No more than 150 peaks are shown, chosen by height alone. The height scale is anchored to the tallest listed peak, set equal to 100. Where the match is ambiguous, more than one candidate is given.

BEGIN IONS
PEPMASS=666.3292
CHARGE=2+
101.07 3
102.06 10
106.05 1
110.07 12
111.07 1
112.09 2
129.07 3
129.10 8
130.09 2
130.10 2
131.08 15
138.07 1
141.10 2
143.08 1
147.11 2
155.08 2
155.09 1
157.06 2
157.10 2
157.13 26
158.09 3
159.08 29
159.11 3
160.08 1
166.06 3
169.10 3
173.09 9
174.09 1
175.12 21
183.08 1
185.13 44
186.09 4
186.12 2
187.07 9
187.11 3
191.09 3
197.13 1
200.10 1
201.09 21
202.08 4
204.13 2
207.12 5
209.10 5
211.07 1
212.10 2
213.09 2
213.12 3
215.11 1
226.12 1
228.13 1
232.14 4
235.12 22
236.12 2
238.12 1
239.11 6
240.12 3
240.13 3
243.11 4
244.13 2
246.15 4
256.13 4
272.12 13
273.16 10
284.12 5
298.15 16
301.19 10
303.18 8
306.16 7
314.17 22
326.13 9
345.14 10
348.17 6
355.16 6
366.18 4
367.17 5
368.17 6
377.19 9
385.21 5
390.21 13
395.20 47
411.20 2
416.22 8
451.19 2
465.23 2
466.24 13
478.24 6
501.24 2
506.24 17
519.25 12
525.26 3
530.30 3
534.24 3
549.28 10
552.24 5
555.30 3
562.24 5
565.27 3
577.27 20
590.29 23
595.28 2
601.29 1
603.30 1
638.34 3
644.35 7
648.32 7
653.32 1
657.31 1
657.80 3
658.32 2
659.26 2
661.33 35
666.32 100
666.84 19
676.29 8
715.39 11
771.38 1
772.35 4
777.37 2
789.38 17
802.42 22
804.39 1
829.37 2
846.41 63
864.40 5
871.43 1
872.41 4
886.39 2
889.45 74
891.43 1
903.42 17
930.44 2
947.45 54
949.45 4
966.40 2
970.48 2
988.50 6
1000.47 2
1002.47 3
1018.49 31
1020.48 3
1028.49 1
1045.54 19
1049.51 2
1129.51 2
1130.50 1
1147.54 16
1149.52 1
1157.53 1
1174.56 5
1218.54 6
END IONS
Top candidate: LAEATGQAAESAGR (confidence 99%)
Modified residues: none; Error: -2.9 ppm; Bonds covered: 12 of 13; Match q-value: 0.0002; Protein match: Carbon monoxide dehydrogenase subunit G (CoxG) (SRIMR7_20780, A0ABY3Z820); Location: 118-131; Taxon: Streptomyces rimosus; Neutral mass: 1330.644 Da; Residues the ladder does not order: L1-A2
Fragment assignments:
- 175.12: y1
- 232.14: y2
- 303.18: y3
- 390.21: y4
- 519.25: y5
- 590.29: y6
- 661.33: y7
- 789.38: y8
- 846.41: y9
- 947.45: y10
- 1018.49: y11
- 1147.54: y12
- 185.13: b2
- 314.17: b3
- 385.21: b4
- 158.09: y1-NH3
- 215.11: y2-NH3
- 501.24: y5-H2O
- 771.38: y8-H2O
- 772.35: y8-NH3
- 465.23: y10-H2O(2+)
- 1000.47: y11-H2O
- 1129.51: y12-H2O
- 1130.50: y12-NH3
- 565.27: y12-H2O(2+)
- 653.32: b7-H2O
- 157.13: a2
- 272.12: internal AEA
- 345.14: internal ESAG
- 101.07: imm Q
- 102.06: imm E
- 112.09: imm R-NH3

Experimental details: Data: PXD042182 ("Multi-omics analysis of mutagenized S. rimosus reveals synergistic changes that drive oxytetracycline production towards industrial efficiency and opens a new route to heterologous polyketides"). Sampled organism(s): Streptomyces rimosus subsp. rimosus. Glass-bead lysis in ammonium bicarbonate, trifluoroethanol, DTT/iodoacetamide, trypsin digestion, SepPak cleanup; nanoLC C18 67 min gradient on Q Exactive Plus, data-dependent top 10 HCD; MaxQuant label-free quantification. Conditions of this sample: material: cells. Digestion was done with trypsin. The software merged each recognised isotope cluster into one peak at charge 1.